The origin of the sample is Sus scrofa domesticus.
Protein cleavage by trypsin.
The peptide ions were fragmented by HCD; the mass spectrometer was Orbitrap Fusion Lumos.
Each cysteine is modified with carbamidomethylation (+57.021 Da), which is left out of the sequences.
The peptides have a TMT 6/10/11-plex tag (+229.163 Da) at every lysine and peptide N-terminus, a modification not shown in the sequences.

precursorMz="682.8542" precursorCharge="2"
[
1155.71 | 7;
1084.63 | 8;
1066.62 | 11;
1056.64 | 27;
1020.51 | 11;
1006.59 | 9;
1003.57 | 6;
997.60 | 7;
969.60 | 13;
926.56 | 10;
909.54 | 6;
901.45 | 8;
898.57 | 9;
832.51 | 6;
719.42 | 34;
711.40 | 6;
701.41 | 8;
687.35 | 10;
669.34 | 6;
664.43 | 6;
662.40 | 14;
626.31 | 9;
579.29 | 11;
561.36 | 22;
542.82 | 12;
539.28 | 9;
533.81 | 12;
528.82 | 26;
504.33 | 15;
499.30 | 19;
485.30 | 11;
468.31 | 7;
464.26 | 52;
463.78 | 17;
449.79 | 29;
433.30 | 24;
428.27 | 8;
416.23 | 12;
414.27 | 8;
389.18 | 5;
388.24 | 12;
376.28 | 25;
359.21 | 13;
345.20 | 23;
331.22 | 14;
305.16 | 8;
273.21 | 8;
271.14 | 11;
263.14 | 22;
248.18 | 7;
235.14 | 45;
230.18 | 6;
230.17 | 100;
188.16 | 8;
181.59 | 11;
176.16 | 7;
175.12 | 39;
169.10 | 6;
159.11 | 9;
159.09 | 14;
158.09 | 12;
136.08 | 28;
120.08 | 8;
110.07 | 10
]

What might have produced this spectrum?
DAPSSVDAAFR
Estimated confidence: very high
Runners-up: nothing close

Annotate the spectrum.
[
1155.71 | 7 [n/a];
1084.63 | 8 [n/a];
1066.62 | 11 [n/a];
1056.64 | 27 [n/a];
1020.51 | 11 [y_10];
1006.59 | 9 [n/a];
1003.57 | 6 [n/a];
997.60 | 7 [n/a];
969.60 | 13 [n/a];
926.56 | 10 [n/a];
909.54 | 6 [n/a];
901.45 | 8 [b_7];
898.57 | 9 [n/a];
832.51 | 6 [n/a];
719.42 | 34 [n/a];
711.40 | 6 [n/a];
701.41 | 8 [n/a];
687.35 | 10 [b_5];
669.34 | 6 [b_5-H2O];
664.43 | 6 [n/a];
662.40 | 14 [n/a];
626.31 | 9 [n/a];
579.29 | 11 [y_5];
561.36 | 22 [n/a];
542.82 | 12 [n/a];
539.28 | 9 [n/a];
533.81 | 12 [n/a];
528.82 | 26 [n/a];
504.33 | 15 [n/a];
499.30 | 19 [n/a];
485.30 | 11 [n/a];
468.31 | 7 [n/a];
464.26 | 52 [y_4];
463.78 | 17 [n/a];
449.79 | 29 [n/a];
433.30 | 24 [n/a];
428.27 | 8 [n/a];
416.23 | 12 [b_2];
414.27 | 8 [n/a];
389.18 | 5 [n/a];
388.24 | 12 [a_2];
376.28 | 25 [n/a];
359.21 | 13 [n/a];
345.20 | 23 [b_1];
331.22 | 14 [n/a];
305.16 | 8 [y_2-NH3];
273.21 | 8 [n/a];
271.14 | 11 [n/a];
263.14 | 22 [n/a];
248.18 | 7 [n/a];
235.14 | 45 [n/a];
230.18 | 6 [n/a];
230.17 | 100 [tag ion];
188.16 | 8 [n/a];
181.59 | 11 [n/a];
176.16 | 7 [n/a];
175.12 | 39 [y_1];
169.10 | 6 [n/a];
159.11 | 9 [n/a];
159.09 | 14 [n/a];
158.09 | 12 [y_1-NH3];
136.08 | 28 [n/a];
120.08 | 8 [immonium F];
110.07 | 10 [n/a]
]

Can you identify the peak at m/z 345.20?
m/z 345.20: b_1, the first residue (D), charge 1+.